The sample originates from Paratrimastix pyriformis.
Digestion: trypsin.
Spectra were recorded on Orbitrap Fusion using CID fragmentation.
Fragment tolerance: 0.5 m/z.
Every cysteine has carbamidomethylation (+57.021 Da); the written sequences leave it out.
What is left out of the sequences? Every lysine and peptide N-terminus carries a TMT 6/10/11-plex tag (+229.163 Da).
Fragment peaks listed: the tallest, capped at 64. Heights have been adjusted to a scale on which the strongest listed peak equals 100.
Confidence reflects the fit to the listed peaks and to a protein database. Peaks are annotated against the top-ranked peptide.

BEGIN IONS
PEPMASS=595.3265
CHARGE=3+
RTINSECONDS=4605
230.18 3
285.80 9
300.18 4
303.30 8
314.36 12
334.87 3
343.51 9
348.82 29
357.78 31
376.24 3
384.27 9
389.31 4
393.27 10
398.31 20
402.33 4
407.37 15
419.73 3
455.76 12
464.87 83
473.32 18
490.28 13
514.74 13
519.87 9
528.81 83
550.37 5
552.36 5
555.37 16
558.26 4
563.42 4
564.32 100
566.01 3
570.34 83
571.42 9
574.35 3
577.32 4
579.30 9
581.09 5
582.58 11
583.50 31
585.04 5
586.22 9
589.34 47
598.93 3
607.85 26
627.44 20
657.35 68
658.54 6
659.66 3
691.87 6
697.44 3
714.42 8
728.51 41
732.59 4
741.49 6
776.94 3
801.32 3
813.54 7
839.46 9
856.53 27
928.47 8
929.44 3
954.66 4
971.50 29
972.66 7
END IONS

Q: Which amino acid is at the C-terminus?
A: R, that is, arginine.

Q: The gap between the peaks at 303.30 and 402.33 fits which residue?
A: The spacing of 99.03 matches valine (V), whose residue mass is 99.07.

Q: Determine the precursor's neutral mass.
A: The expression (m/z − 1.00728) × 3 evaluates to 1782.958 Da.

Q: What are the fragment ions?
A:
303.30 y3 +AGR
402.33 y4 +V
473.32 y5 +A
570.34 y6 +P
285.80 y6^2
657.35 y7 +S
728.51 y8 +A
856.53 y9 +Q
971.50 y10 +D
579.30 y12^2 +SV
490.28 b2 +LF
627.44 b3 +H
314.36 b3^2
714.42 b4 +S
357.78 b4^2
813.54 b5 +V
407.37 b5^2
928.47 b6 +D
464.87 b6^2
528.81 b7^2 +Q
564.32 b8^2 +A
607.85 b9^2 +S
691.87 b11^2 +PA
741.49 b12^2 +V
776.94 b13^2 +A
384.27 y4-H2O
552.36 y6-H2O
839.46 y9-NH3
519.87 b7-H2O^2
555.37 b8-H2O^2
589.34 parent-H2O^3
571.42 y6 13C
658.54 y7 13C
929.44 b6 13C
972.66 y10 13C

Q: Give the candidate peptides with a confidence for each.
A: LFHSVDQASPAVAGR, 99%

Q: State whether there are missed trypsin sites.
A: There are none.

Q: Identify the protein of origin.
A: N-terminal acetyltransferase A complex auxiliary subunit NAA15 (PAPYR_9584, A0ABQ8UAQ7), residues 785 to 799.